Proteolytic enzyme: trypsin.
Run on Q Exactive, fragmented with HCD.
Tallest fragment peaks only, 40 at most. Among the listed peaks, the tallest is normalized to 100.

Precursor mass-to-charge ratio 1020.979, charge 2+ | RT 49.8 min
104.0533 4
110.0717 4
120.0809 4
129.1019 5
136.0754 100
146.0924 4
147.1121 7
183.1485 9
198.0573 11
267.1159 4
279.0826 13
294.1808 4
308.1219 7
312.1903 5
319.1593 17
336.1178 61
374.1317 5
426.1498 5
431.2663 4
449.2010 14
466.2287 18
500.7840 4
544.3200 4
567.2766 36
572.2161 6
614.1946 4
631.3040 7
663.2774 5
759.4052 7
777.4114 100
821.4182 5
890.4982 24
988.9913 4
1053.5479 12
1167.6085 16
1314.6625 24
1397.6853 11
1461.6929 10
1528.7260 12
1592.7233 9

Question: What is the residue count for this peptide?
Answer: Residues: 17.

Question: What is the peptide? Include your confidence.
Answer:
- DGYIMM(+15.99)FNYLPITFGDK | confident, 98%

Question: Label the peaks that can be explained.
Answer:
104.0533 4 immonium M
110.0717 4 n/a
120.0809 4 immonium F
129.1019 5 y1-H2O
136.0754 100 immonium Y
146.0924 4 n/a
147.1121 7 y1
183.1485 9 n/a
198.0573 11 n/a
267.1159 4 n/a
279.0826 13 int MM(+15.99)
294.1808 4 int PIT-H2O
308.1219 7 a3
312.1903 5 int PIT
319.1593 17 y3
336.1178 61 b3
374.1317 5 n/a
426.1498 5 int MM(+15.99)F
431.2663 4 n/a
449.2010 14 b4
466.2287 18 y4
500.7840 4 n/a
544.3200 4 n/a
567.2766 36 y5
572.2161 6 int M(+15.99)FNY
614.1946 4 n/a
631.3040 7 int PITFGD
663.2774 5 b6-CH4SO
759.4052 7 y7-H2O
777.4114 100 y7
821.4182 5 n/a
890.4982 24 y8
988.9913 4 n/a
1053.5479 12 y9
1167.6085 16 y10
1314.6625 24 y11
1397.6853 11 n/a
1461.6929 10 y12
1528.7260 12 n/a
1592.7233 9 y13

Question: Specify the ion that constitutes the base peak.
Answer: The peak at m/z 136.0754 is the ion immonium Y, which here means the immonium ion of tyrosine.